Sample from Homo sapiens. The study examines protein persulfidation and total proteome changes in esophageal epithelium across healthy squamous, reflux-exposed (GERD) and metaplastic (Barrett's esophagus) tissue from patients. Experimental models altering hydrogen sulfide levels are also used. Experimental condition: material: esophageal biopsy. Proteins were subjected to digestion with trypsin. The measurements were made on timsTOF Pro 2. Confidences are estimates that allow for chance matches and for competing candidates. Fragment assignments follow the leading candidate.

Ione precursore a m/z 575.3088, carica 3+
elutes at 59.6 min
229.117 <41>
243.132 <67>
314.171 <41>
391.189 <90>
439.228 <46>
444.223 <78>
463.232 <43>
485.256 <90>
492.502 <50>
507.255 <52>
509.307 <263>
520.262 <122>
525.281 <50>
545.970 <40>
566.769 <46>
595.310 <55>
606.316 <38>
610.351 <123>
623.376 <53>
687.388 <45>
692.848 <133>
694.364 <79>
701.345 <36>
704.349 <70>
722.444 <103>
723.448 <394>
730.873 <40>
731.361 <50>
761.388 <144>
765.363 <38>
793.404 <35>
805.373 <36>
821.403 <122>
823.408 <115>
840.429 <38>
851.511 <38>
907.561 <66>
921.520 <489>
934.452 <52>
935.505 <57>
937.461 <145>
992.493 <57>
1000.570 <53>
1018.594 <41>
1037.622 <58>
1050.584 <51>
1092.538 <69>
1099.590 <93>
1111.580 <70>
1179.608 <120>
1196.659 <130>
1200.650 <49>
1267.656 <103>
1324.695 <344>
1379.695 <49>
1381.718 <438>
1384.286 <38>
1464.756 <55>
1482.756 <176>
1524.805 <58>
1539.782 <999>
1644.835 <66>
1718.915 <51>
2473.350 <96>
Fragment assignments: {"444.223": "y4", "1099.590": "y10", "1196.659": "y11", "1267.656": "y12", "1324.695": "y13", "1381.718": "y14", "1482.756": "y15", "1539.782": "y16", "840.429": "y8-17", "1179.608": "y11-17", "1464.756": "y15-18", "761.388": "y16-18^2+", "439.228": "b6-18"}
Match: ALGTGGAPELGSLRPGDR [0.90]
Modified residues: none; Formula: C72H122N24O25; Mass error: +1.9 ppm; Intensity explained: 40%; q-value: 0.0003; Protein match: Protein FAM83C (FAM83C, Q9BQN1); Protein positions: 561-578; Stretches of unproven order: A1-L2, E9-R14, P15-R18
Apparently also in the isolation window: LEAIITPPPAK/2 at m/z 575.35, with b2 243.132, b3 314.171, y5 509.307, y6 610.351, y9 907.561